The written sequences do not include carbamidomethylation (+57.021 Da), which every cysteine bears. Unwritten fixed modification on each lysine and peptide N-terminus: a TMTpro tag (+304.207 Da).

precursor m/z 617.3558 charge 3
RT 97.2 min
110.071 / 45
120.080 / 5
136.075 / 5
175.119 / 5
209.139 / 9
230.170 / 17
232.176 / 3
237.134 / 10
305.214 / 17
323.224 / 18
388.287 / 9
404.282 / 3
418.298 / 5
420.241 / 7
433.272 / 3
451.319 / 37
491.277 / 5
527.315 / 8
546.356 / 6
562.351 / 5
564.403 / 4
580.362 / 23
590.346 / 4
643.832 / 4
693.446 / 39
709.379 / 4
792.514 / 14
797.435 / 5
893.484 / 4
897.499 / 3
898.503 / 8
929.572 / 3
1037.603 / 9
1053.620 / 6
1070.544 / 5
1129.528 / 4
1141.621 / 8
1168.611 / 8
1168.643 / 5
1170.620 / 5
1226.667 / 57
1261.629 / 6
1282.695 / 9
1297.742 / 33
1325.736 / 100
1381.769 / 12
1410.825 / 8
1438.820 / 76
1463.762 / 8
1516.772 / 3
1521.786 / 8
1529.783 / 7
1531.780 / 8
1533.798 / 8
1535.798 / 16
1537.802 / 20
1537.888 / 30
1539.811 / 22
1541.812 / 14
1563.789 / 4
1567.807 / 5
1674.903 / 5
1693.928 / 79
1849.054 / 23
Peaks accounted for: nothing assigned
Call: no peptide assigned
Precursor neutral mass: 1849.046 Da

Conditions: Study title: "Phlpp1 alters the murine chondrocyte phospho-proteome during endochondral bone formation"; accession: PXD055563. The sample comes from Mus musculus. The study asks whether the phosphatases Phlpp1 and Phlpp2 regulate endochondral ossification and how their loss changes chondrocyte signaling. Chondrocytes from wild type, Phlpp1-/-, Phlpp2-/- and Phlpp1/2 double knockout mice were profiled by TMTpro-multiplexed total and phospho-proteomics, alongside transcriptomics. Experimental condition: material: chondrocytes; extract: total protein (unenriched); fraction: 05. Proteins were subjected to digestion with trypsin. These spectra were measured on Orbitrap Fusion Lumos.